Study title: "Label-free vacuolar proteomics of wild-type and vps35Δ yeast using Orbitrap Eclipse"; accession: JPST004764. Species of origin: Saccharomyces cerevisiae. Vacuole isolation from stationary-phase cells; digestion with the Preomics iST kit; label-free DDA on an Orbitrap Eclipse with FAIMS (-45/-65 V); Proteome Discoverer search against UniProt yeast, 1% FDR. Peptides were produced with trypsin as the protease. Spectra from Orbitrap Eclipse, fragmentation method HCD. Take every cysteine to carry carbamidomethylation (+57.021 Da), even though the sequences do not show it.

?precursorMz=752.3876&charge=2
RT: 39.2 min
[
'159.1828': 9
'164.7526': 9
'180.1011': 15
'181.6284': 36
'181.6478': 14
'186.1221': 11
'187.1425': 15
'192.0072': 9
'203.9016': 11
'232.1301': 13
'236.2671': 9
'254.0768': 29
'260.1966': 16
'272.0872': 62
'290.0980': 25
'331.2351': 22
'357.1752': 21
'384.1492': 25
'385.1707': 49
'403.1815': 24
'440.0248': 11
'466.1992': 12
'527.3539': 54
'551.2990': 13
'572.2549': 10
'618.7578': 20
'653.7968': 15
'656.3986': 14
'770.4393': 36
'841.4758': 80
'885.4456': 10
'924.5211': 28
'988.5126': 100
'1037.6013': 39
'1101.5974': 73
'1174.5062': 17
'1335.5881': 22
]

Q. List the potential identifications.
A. DSSIIM[Oxidation]ANEPVAIK - confident

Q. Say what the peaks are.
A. 260.1966 is y2, 272.0872 is b3-H2O, 290.0980 is b3, 331.2351 is y3, 385.1707 is b4-H2O, 403.1815 is b4, 527.3539 is y5, 551.2990 is y10++, 656.3986 is y6, 770.4393 is y7, 841.4758 is y8, 988.5126 is y9, 1037.6013 is y10-CH4SO, 1101.5974 is y10

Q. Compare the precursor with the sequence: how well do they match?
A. Since the calculated m/z is 752.3898, the error works out to -2.9 ppm.

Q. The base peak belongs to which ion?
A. m/z 988.5126 is y9: the last 9 residues (MANEPVAIK), charge 1+.

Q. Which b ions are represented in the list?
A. b3 and b4.